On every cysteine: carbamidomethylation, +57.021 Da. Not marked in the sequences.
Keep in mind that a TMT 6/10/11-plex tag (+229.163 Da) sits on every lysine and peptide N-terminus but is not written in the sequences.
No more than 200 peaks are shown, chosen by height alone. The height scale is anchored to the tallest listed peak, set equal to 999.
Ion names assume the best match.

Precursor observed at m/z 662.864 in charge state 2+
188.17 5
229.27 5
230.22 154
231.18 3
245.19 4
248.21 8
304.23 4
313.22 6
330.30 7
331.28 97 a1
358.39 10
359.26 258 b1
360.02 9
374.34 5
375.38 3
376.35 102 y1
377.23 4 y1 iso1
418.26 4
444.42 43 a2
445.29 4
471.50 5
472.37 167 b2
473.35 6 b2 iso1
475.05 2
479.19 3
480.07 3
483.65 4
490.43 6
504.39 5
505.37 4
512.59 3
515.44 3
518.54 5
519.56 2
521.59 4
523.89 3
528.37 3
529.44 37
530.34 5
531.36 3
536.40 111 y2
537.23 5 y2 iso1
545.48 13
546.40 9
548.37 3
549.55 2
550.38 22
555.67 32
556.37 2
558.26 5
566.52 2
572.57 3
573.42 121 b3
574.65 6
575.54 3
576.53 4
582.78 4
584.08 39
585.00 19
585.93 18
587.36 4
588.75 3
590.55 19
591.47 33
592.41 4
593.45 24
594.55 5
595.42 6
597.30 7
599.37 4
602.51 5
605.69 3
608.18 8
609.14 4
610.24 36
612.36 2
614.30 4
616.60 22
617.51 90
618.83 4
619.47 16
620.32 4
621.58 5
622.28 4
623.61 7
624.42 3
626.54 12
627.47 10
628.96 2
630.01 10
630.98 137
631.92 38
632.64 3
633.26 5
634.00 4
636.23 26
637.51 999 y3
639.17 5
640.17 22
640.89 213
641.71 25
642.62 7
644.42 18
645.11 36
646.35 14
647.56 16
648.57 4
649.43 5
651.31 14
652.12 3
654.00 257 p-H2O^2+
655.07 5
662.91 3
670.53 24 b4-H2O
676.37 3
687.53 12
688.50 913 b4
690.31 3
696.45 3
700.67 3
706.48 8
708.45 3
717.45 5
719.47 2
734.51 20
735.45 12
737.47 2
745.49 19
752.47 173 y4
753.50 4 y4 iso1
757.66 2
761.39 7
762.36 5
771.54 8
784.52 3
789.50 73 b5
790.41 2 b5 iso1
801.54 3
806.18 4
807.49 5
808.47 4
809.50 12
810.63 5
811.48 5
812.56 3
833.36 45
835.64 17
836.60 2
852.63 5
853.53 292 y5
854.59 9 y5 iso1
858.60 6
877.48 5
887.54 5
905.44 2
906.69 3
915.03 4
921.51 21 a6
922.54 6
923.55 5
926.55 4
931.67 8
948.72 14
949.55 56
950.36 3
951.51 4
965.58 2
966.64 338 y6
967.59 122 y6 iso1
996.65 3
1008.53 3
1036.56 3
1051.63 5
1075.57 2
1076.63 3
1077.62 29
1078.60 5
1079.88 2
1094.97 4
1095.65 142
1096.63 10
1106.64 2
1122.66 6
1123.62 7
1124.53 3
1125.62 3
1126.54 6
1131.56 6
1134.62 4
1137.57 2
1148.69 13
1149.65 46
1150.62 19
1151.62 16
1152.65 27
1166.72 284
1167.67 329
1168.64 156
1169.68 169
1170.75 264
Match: ELTDTCK (firm)
PTMs: only the fixed ones
Elemental formula: C50[13C]8H99N11[15N]2O19S
Calculated monoisotopic mass: 1323.7110 Da
Share of listed intensity explained: 55%
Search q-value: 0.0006
From protein: SWI/SNF complex subunit SMARCC1 (SMARCC1, Q92922)
Location: 840-846
Protein's organism: Homo sapiens
Order not fixed by the main ion series: none

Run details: The sample material stems from Homo sapiens. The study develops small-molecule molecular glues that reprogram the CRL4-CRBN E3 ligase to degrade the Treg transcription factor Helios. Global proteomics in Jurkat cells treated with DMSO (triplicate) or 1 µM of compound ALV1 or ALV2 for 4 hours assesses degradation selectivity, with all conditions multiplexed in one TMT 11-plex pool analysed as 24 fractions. Experimental condition: run type: fraction series; strain: Jurkat; material: cells; health: T-cell acute lymphoblastic leukemia cell line; time: 4 hours; tmt channels: vehicle (DMSO) x3, ALV1 1 µM, ALV2 1 µM; fraction: 13. Proteolysis: trypsin. Spectra were recorded on Orbitrap Fusion Lumos using CID fragmentation. Fragment tolerance: 0.5 m/z.